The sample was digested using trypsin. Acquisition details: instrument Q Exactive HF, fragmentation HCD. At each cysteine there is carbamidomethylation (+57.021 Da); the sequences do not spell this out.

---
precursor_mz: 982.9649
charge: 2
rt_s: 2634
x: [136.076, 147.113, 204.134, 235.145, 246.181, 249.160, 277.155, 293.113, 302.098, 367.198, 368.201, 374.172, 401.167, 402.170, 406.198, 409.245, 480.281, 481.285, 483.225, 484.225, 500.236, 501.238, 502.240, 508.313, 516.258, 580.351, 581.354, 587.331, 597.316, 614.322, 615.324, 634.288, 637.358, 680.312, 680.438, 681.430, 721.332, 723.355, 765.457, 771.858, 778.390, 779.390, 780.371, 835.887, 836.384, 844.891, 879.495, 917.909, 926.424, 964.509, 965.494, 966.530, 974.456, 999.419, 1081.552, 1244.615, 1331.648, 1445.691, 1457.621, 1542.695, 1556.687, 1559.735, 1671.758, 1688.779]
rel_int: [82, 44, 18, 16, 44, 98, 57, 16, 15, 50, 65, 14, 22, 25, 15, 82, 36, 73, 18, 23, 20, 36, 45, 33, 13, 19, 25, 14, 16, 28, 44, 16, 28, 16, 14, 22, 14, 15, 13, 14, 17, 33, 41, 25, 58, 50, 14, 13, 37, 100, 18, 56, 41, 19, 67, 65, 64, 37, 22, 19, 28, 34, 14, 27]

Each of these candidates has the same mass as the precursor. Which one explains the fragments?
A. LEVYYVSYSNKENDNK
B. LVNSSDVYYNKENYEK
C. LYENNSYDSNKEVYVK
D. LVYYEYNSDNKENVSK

Option C. Looking at matched b and y ions, we get 2 for A, 2 for B, 23 for C and 2 for D.

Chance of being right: 99%
Peaks accounted for:
136.076: imm(Y)
147.113: y1
246.181: y2
249.160: a2
277.155: b2
293.113: int(YE)
406.198: b3
409.245: y3
508.313: y4
634.288: b5
637.358: y5
723.355: y12++
765.457: y6
771.858: y13-NH3++
780.371: y13++
835.887: y14-H2O++
836.384: y14-NH3++
844.891: y14++
879.495: y7
917.909: y15-NH3++
926.424: y15++
966.530: y8
974.456: prec-NH3++
1081.552: y9
1244.615: y10
1331.648: y11
1445.691: y12
1457.621: b12
1542.695: y13-NH3
1556.687: b13
1559.735: y13
1671.758: y14-NH3
1688.779: y14